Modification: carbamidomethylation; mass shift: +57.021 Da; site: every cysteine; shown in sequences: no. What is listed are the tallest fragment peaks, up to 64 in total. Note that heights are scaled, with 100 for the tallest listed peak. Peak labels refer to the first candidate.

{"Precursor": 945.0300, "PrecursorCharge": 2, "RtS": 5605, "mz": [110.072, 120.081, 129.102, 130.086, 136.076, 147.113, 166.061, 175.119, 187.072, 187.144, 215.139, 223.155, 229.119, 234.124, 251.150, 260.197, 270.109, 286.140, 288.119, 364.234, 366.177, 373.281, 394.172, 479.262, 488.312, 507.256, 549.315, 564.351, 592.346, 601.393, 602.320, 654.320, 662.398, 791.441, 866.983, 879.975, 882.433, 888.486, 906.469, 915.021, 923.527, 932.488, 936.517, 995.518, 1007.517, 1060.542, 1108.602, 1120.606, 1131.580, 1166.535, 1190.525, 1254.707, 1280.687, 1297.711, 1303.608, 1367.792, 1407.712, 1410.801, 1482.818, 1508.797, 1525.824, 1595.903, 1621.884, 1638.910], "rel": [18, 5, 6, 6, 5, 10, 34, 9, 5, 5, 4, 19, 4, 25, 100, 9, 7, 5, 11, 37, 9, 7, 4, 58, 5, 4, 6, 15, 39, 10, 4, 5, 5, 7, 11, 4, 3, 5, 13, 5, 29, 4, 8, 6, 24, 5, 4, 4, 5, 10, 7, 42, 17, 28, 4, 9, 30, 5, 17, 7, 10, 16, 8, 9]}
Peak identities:
- b2, 251.150
- b4, 479.262
- b5, 592.346
- b3, 364.234
- y11, 1297.711
- a2, 223.155
- imm(H), 110.072
- y11-NH3, 1280.687
- a5, 564.351
- y1, 147.113
- y13, 1525.824
- y5, 601.393
- y14, 1638.910
- y2, 260.197
- internal HID, 366.177
- y14-NH3, 1621.884
- parent-NH3(2+), 936.517
- y3, 373.281
- y13-NH3, 1508.797
- y1-NH3, 130.086
- y1-H2O, 129.102
- y12, 1410.801
- y4, 488.312
- y15(2+), 888.486
- b9, 1060.542
- b10, 1131.580
- y15-NH3(2+), 879.975
- internal ID, 229.119
- b8, 932.488
Top hit: IHIDLPNEQAR[Deamidated]LDILK
Assignment confidence: weak
Next best: IHIDLPNEQ[Deamidated]ARLDILK - very weak
The peaks do not settle the modification site.
Source protein: 26S proteasome regulatory subunit 10B (PSMC6, P62333)
Position in protein: 299-314
Species: Homo sapiens
Observed mass: 1888.045 Da

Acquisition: This one is from Homo sapiens. Sample conditions: material: saliva; clinical group: healthy; fraction: 1. Digestion of the proteins employed trypsin. MS/MS fragmentation: HCD.